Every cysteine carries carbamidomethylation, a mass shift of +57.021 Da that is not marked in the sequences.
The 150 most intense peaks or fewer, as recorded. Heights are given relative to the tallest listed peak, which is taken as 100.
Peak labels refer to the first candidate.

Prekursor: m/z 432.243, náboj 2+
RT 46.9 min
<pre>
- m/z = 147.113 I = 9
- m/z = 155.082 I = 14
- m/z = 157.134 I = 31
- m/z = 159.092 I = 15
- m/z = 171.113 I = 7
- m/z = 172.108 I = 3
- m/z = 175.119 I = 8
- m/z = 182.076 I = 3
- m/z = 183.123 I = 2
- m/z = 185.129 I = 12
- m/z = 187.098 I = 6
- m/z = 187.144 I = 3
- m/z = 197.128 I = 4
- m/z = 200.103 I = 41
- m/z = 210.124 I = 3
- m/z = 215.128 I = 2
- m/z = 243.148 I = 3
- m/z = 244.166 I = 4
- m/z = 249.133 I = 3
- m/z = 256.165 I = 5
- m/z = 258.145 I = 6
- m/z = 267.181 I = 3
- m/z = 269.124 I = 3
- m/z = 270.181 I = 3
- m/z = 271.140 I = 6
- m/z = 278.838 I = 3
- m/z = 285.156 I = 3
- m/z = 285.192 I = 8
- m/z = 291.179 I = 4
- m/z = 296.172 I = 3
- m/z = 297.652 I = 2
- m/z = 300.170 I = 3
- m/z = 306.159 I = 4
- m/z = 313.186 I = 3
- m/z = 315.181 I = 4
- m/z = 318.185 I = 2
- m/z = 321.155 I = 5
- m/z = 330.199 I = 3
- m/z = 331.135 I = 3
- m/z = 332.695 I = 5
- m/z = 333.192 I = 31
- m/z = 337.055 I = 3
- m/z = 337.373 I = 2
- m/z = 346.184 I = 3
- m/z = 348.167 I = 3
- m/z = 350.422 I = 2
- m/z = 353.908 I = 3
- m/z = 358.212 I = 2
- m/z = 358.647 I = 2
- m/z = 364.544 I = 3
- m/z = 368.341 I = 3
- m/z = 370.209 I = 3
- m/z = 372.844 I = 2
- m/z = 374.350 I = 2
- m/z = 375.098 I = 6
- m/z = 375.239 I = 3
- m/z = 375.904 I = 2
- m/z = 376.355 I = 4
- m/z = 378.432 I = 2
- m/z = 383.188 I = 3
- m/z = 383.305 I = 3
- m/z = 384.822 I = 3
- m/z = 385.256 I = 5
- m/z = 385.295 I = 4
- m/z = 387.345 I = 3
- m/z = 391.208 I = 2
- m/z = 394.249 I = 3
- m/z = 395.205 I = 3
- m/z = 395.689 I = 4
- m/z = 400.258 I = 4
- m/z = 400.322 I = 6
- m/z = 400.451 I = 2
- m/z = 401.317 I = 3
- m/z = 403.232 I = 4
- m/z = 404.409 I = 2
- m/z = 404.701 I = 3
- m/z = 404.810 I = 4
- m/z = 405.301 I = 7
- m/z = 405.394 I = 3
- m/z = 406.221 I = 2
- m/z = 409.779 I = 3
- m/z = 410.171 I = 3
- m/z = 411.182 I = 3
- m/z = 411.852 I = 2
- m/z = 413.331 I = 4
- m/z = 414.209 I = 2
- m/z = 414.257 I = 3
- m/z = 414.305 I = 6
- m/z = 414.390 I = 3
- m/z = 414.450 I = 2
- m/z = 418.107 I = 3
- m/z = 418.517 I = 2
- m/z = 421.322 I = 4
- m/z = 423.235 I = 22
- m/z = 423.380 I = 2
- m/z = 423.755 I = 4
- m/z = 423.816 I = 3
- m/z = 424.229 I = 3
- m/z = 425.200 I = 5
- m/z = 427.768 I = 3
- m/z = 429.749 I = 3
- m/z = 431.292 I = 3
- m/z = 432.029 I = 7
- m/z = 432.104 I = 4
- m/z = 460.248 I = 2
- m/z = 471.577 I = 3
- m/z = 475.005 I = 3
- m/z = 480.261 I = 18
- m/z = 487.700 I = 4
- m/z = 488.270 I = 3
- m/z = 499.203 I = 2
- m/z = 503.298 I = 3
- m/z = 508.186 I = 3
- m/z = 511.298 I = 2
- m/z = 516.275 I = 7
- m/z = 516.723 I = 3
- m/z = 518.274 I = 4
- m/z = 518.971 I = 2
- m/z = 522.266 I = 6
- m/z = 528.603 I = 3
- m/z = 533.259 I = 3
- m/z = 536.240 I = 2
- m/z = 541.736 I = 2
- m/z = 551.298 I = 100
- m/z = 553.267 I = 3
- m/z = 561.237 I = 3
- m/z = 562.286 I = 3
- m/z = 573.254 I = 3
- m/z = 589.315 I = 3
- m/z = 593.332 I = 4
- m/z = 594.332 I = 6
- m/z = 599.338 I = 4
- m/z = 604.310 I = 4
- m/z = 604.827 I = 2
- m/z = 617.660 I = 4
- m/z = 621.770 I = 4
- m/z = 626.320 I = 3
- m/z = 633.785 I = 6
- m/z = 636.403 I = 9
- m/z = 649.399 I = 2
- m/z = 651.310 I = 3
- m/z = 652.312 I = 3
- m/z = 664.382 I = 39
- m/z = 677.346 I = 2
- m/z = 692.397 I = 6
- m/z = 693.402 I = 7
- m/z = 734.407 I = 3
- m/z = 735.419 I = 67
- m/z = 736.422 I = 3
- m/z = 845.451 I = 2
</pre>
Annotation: y1+ 147.11, int. AI-CO 157.13, W immonium 159.09, a3+ 172.11, int. AI 185.13, b3+ 200.10, int. AAI 256.17, a4+ 285.19, b4+ 313.19, y2-H2O+ 315.18, y5++ 332.70, y2+ 333.19, int. AIAF 403.23, parent-H2O++ 423.24, y3+ 480.26, int. IAFW 518.27, y4+ 551.30, y5+ 664.38, y6+ 735.42, y6+ 13C 736.42
Peptide: GAAIAFWK
Match probability: 99%
Runners-up: n/a
Elemental formula: C43H62N10O9
Calculated mass: 862.4701 Da
Bonds covered: 6 of 7
Measured neutral mass: 862.471 Da
Order not shown by the fragments: G1-A2

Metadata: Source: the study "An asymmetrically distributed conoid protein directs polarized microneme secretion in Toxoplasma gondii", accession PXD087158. Species of origin: Toxoplasma gondii ME49. Protease for the digest: trypsin.